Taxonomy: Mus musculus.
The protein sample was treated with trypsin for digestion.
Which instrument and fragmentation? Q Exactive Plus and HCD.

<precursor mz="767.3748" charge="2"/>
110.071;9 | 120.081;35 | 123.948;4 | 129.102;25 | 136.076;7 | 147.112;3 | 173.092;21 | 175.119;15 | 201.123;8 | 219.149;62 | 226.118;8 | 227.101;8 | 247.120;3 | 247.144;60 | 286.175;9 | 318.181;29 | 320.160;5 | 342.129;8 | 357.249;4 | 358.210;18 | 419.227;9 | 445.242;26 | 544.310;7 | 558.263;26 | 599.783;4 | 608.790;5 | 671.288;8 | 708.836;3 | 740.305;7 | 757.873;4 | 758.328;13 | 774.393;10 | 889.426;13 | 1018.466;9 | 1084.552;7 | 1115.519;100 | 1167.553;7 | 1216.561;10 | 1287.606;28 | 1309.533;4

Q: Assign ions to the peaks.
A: y1 +K = 147.112, y3 +PN = 358.210, y4 +S = 445.242, y5 +V = 544.310, y7 +TE = 774.393, y8 +D = 889.426, y9 +E = 1018.466, y10 +P = 1115.519, y10++ = 558.263, y11 +T = 1216.561, y11++ = 608.790, y12 +A = 1287.606, b2 +VF = 247.144, b3 +A = 318.181, b4 +T = 419.227, y1-H2O = 129.102, y11-H2O++ = 599.783, y13-H2O++ = 708.836, a2 = 219.149, AT internal = 173.092, PE internal = 227.101, FAT internal = 320.160, PED internal = 342.129, PEDTEV internal = 671.288, F immonium = 120.081

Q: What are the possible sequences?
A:
#1 VFATPEDTEVSPNK (confident, 99%)

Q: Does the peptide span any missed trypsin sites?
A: No missed sites.

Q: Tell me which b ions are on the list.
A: b2, b3 and b4.

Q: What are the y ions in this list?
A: y1, y3, y4, y5, y7, y8, y9, y10, y11 and y12.

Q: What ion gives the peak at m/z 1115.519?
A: The m/z 1115.519 peak is y10, meaning the last 10 residues (PEDTEVSPNK), charge 1+.